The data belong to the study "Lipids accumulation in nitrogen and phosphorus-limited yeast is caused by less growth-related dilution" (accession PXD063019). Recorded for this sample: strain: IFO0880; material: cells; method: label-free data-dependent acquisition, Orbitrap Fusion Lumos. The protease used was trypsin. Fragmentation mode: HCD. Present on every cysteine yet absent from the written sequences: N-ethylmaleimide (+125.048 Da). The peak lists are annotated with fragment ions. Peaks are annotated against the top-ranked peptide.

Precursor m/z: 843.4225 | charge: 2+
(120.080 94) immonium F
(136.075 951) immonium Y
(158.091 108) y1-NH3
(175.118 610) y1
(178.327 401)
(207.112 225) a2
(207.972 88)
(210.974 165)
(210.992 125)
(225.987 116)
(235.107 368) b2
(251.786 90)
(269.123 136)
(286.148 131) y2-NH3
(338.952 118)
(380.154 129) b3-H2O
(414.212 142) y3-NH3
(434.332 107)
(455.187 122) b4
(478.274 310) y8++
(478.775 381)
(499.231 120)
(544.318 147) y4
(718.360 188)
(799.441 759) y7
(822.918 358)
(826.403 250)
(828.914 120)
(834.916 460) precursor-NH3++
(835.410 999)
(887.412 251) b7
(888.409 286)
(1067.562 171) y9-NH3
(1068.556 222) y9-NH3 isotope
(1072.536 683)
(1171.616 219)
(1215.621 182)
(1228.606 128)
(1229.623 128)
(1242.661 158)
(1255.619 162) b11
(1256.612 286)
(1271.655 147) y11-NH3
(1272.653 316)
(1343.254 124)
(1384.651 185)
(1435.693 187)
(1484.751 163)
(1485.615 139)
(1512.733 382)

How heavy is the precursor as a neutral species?
Result 1684.830 Da; calc: (m/z − 1.00728) × 2.

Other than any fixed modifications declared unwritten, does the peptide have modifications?
No, there is none to report.

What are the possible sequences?
YAYGFERPSAIQQR
How sure: confident
Competing matches: none